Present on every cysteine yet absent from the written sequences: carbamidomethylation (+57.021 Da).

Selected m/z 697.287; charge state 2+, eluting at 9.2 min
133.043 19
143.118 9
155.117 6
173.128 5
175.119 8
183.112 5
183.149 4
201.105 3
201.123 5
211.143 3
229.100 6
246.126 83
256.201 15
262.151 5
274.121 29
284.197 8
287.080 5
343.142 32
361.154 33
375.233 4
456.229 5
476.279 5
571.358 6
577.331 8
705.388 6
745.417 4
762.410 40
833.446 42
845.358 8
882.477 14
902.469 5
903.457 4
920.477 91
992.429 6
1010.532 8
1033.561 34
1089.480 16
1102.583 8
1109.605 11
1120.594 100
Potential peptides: {"GSCPFGGNCFYK": "90%"}
Elemental formula: C61H84N16O18S2
Calculated monoisotopic mass: 1392.5591 Da
Cleavages seen: 3 of 11
Neutral mass: 1392.559 Da
Order not fixed by the main ion series: G1-C3, G6-K12
Assignments: 133.043 = immonium C(cam), 1089.480 = y9, 845.358 = y7, 992.429 = y8, 287.080 = b3-18

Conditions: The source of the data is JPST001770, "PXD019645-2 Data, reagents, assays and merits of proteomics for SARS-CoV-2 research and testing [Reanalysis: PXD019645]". The peptides come from proteins digested with trypsin. The measurements were made on Orbitrap Fusion Lumos.